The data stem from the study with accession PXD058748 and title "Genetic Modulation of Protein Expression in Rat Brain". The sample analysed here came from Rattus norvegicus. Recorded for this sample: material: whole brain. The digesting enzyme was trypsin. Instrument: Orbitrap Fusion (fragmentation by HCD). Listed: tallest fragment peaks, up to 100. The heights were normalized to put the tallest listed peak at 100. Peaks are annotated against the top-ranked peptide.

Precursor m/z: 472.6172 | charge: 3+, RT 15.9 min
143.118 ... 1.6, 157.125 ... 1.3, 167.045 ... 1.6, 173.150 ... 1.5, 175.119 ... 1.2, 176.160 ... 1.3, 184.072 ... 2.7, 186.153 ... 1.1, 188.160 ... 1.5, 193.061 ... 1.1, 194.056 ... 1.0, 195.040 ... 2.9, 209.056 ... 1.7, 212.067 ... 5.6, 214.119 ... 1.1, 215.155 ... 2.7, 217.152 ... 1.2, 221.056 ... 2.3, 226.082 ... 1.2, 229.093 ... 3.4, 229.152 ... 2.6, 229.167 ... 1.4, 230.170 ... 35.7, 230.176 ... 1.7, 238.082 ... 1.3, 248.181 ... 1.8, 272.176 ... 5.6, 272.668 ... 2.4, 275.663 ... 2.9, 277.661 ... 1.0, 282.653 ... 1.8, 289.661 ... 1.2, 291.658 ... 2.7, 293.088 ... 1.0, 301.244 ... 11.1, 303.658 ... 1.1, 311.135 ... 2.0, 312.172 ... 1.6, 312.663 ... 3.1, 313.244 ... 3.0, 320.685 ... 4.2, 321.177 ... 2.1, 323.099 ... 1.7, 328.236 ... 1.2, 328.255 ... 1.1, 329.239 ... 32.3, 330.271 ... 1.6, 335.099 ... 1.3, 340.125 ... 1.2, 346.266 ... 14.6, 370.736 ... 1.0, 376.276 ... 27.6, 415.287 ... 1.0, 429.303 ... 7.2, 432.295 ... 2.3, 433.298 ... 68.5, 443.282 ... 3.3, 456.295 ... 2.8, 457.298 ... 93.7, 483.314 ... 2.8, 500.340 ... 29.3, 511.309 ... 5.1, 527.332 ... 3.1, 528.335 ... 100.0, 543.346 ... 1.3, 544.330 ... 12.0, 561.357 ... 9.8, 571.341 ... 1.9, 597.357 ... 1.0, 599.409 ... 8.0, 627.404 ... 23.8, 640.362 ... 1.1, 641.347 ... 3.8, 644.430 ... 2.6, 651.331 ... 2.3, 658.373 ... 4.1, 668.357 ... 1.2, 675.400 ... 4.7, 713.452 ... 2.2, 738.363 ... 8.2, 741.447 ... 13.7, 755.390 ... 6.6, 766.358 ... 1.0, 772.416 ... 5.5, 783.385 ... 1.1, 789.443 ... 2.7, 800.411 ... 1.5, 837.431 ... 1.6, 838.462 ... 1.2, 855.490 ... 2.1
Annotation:
y1 +K[+229.1629]: 376.276
y2 +G: 433.298
y2^2: 217.152
y3 +Q: 561.357
y4 +N: 675.400
y5 +N: 789.443
b1 +[+229.1629]-V: 329.239
b2 +Q: 457.298
b3 +A: 528.335
b4 +V: 627.404
b5 +N: 741.447
b6 +N: 855.490
y2-H2O: 415.287
y3-H2O: 543.346
y3-NH3: 544.330
y3-NH3^2: 272.668
y4-NH3: 658.373
y5-NH3: 772.416
b3-NH3: 511.309
b6-NH3: 838.462
a1: 301.244
a2: 429.303
a3: 500.340
a4: 599.409
a5: 713.452
internal VN: 214.119
internal NN: 229.093
whole tag: 230.170
Proposed peptide: [+229.1629]-VQAVNNQGK[+229.1629] (0.99)
Modified residues: a TMT 6/10/11-plex tag on the N-terminus and a TMT 6/10/11-plex tag on K9; Theoretical neutral mass: 1414.8298 Da; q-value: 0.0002; Residues the ladder does not order: none